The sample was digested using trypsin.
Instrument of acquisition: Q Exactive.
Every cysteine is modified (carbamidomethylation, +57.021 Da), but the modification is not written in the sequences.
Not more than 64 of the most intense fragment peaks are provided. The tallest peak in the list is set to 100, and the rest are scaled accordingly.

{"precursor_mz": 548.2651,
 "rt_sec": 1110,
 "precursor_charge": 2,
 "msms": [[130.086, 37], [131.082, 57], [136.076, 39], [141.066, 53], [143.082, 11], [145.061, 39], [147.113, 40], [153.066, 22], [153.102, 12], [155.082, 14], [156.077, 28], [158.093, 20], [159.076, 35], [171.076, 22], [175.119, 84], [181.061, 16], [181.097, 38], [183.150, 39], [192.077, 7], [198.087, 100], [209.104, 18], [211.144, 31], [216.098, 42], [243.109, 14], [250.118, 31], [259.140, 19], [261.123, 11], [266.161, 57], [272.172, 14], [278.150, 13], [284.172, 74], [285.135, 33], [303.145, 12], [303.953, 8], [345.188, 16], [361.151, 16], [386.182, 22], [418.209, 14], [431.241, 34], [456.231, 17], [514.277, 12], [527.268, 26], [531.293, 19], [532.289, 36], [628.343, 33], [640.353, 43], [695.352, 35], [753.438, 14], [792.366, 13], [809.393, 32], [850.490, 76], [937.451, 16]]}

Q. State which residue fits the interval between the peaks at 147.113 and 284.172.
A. The difference is 137.059, which corresponds to histidine (H), residue mass 137.059.

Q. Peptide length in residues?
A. Its length is 10 residues.

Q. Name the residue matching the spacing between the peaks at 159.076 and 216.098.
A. Between the peaks lies a gap of 57.022, matching glycine (G), for which the residue mass is 57.021.

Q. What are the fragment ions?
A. 147.113 -> y1 +K | 284.172 -> y2 +H | 431.241 -> y3 +F | 532.289 -> y4 +T | 695.352 -> y5 +Y | 809.393 -> y6 +N | 937.451 -> y8 +GA | 159.076 -> b2 +AS | 216.098 -> b3 +G | 130.086 -> y1-NH3 | 266.161 -> y2-H2O | 514.277 -> y4-H2O | 792.366 -> y6-NH3 | 141.066 -> b2-H2O | 198.087 -> b3-H2O | 131.082 -> a2 | 145.061 -> int. SG | 243.109 -> int. GAN | 285.135 -> int. FH | 386.182 -> int. TFH | 136.076 -> immonium Y

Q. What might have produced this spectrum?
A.
- ASGANYTFHK (0.99)

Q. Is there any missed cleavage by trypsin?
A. None were missed.